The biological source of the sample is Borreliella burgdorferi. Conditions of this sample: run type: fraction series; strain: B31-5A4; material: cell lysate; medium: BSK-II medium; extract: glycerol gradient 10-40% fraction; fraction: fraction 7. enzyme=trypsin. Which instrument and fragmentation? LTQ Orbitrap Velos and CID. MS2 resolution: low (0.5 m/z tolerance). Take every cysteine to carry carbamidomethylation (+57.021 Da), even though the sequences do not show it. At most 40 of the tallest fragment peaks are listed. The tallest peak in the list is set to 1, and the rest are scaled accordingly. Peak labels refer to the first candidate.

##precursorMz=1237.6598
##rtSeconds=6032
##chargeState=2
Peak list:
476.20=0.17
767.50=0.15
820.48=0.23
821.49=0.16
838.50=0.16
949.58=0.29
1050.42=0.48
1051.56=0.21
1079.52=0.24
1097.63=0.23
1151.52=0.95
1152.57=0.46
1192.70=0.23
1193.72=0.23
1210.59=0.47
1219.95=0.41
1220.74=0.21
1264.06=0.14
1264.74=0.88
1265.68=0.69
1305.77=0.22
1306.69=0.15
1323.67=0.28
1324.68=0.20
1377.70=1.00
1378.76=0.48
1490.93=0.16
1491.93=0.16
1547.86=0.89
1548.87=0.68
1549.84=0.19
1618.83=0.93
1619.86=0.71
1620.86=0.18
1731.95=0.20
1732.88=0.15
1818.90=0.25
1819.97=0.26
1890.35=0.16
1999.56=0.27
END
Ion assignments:
| m/z | ion |
|---|---|
| 476.20 | y4 |
| 820.48 | y7 +CAI |
| 949.58 | y8 +E |
| 1050.42 | y9 +T |
| 1151.52 | y10 +T |
| 1264.74 | y11 +L |
| 1377.70 | y12 +L |
| 1490.93 | y13 +L |
| 1547.86 | y14 +G |
| 1618.83 | y15 +A |
| 1731.95 | y16 +I |
| 1818.90 | y17 +S |
| 1097.63 | b12 |
| 1210.59 | b13 +L |
| 1323.67 | b14 +L |
| 838.50 | b9-H2O |
| 1079.52 | b12-H2O |
| 1192.70 | b13-H2O |
| 1193.72 | b13-NH3 |
| 1305.77 | b14-H2O |
| 1051.56 | y9 isotope |
| 1152.57 | y10 isotope |
| 1265.68 | y11 isotope |
| 1324.68 | b14 isotope |
| 1378.76 | y12 isotope |
| 1491.93 | y13 isotope |
| 1548.87 | y14 isotope |
| 1619.86 | y15 isotope |
| 1732.88 | y16 isotope |
| 1819.97 | y17 isotope |
Suggested sequence: SALQNAASIAGLLLTTECAITDIK - 99%
PTMs: only the fixed ones | Bond coverage: 12 of 23 | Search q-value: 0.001 | From protein: Chaperonin GroEL (groEL, P0C923) | Residues: 502-525 | Neutral mass: 2473.305 Da